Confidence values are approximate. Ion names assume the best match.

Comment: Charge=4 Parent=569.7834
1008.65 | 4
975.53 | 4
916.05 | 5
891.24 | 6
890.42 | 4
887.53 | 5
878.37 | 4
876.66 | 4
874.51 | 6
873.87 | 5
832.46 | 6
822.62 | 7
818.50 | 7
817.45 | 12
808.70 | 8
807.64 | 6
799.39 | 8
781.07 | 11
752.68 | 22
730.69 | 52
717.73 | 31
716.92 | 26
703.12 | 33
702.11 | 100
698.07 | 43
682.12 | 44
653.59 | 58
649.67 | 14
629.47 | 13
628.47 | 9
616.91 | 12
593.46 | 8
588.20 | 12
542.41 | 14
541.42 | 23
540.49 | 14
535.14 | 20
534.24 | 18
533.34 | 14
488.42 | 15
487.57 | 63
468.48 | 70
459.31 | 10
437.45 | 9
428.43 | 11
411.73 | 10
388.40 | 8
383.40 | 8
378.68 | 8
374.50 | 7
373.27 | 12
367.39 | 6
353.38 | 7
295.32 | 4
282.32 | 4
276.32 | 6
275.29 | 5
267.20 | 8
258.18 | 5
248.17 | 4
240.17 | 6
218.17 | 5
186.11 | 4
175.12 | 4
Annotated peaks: 218.17 [y2 +AK], 428.43 [y4 +PI], 628.47 [y6 +EA], 383.40 [y7^2 +H], 822.62 [y8 +G], 411.73 [y8^2], 1008.65 [y9 +E[+57.0215]], 682.12 [y13^2], 730.69 [y14^2 +P], 487.57 [y14^3], 781.07 [y15^2 +T], 716.92 [y21^3], 459.31 [b5], 817.45 [b8 +KET], 593.46 [b17^3], 649.67 [b19^3 +AP], 799.39 [b8-18], 818.50 [b8 13C]
Top hit: KASGDKETPPAEGE[+57.0215]GHEAPIAK
Reliability: toss-up
Also possible: KASGDKETPPAEGEGH[+57.0215]EAPIAK [long shot]
Too few site-determining ions to place the modification firmly.

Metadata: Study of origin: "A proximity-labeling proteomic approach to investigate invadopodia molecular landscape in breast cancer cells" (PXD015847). Sample from Homo sapiens. Recorded for this sample: strain: MDA-MB-231; material: cells; extract: avidin pulldown of biotinylated proteins. The protease used was trypsin. These spectra were measured on LTQ Orbitrap Velos. Fragment masses are of low resolution, good to about 0.5 m/z.